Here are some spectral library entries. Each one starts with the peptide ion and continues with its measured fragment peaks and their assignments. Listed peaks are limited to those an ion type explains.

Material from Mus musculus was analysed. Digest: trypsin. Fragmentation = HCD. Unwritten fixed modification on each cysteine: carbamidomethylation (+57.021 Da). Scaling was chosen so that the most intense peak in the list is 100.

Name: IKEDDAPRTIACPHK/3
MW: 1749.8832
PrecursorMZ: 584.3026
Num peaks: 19
110.072 16 immonium H
129.102 100 y1-H2O
130.087 9 y1-NH3
133.043 6 immonium C(cam)
147.113 13 y1
235.119 12 b4-NH3++
242.187 3 b2
266.161 4 y2-H2O
284.172 4 y2
363.214 3 y3-H2O
381.226 7 y3
566.804 3 y10-H2O++
575.813 7 y10++
633.324 6 y11++
690.838 5 y12++
746.355 8 y13-H2O++
755.359 21 y13++
819.406 3 y14++
819.907 4 y14++ 13C
Confidence in the match: high, 99%

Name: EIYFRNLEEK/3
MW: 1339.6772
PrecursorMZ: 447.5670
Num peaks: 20
102.055 16 a1
120.081 19 immonium F
129.102 37 y1-H2O
130.086 29 y1-NH3
136.076 100 immonium Y
147.113 26 y1
215.139 22 a2
258.145 25 y2-H2O
276.155 11 y2
387.187 8 y3-H2O
394.716 7 y6++
418.219 3 int. FRN
467.240 4 int. YFR
468.250 13 y7++
513.278 4 int. RNLE
549.782 8 y8++
581.283 4 int. YFRN
795.414 7 a6
805.400 3 b6-H2O
823.409 13 b6
Confidence in the match: high, 99%

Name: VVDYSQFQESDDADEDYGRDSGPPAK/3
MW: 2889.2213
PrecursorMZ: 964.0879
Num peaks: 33
101.071 14 immonium Q
120.081 22 immonium F
129.102 9 y1-H2O
130.086 12 y1-NH3
136.076 39 immonium Y
147.113 10 y1
171.149 100 a2
199.144 47 b2
215.102 10 int. VD
216.098 24 int. SQ
251.102 49 int. YS
276.134 18 int. QF
279.098 19 int. DY
314.171 70 b3
315.202 13 y3
348.119 13 int. DYS-H2O
363.166 10 int. SQF
366.130 10 int. DYS
387.167 5 int. FQE-H2O
405.177 9 int. FQE
412.255 33 y4
469.275 5 y5
524.263 4 y10++
556.310 24 y6
646.297 5 y12++
739.328 5 y14++
884.461 8 y9
897.874 20 y17++
962.394 16 y18++
1017.908 11 y19-NH3++
1047.519 29 y10
1162.539 4 y11
1291.587 4 y12
Confidence in the match: fairly high, 90%

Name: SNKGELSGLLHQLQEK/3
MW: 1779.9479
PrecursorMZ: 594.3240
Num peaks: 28
101.071 6 immonium Q
102.055 7 immonium E
110.072 50 immonium H
129.103 100 y1-H2O
130.087 20 y1-NH3
147.113 25 y1
185.056 6 b2-NH3
187.072 9 int. GE
202.082 8 b2
215.139 10 int. EL-CO
242.150 4 int. QL
243.134 6 int. EL
251.150 7 int. LH
258.145 18 y2-H2O
266.125 7 int. HQ
276.156 9 y2
313.150 5 b3-NH3
379.208 8 int. LHQ
386.204 4 y3-H2O
387.185 8 y3-NH3
391.711 14 y6++
448.254 4 y7++
517.298 12 y4
628.328 6 y5-NH3
645.358 13 y5
726.397 6 y13++
782.416 21 y6
895.500 8 y7
Confidence in the match: high, 99%

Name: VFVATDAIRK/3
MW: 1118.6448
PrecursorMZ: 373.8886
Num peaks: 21
120.081 100 immonium F
129.102 20 y1-H2O
130.086 11 y1-NH3
143.118 45 int. VA-CO
145.097 5 int. AT-CO
147.113 13 y1
171.113 12 int. VA
173.092 4 int. AT
219.149 55 a2
247.144 16 b2
286.188 4 y2-NH3
288.119 4 int. ATD
303.214 4 y2
352.208 4 y6++
387.727 4 y7++
416.298 5 y3
487.335 20 y4
602.362 14 y5
703.409 18 y6
756.435 3 y7-H2O
774.446 25 y7
Confidence in the match: high, 99%

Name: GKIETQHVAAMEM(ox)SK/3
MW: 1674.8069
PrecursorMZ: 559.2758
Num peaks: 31
101.071 6 immonium Q
102.055 4 immonium E
104.053 11 immonium M
110.072 47 immonium H
129.102 100 y1-H2O
130.086 9 y1-NH3
141.102 4 b3-H2O++
147.113 15 y1
169.097 7 b2-NH3
186.124 25 b2
209.140 5 int. HV-CO
215.139 5 int. IE-CO
234.145 11 y2
237.135 4 int. HV
243.134 6 int. IE
281.197 5 b3-H2O
299.208 5 b3
317.182 7 y3-CH4SO
367.172 4 int. TQH
381.180 6 y3
397.711 7 b7++
577.267 4 y5-CH4SO
648.304 6 y6-CH4SO
657.358 5 b6
712.301 4 y6
719.339 15 y7-CH4SO
783.337 13 y7
794.415 6 b7
818.408 7 y8-CH4SO
882.408 6 y8
955.467 4 y9-CH4SO
Confidence in the match: fairly high, 85%
Other contenders: GKIETQHVAAM(ox)EMSK, very low, 15%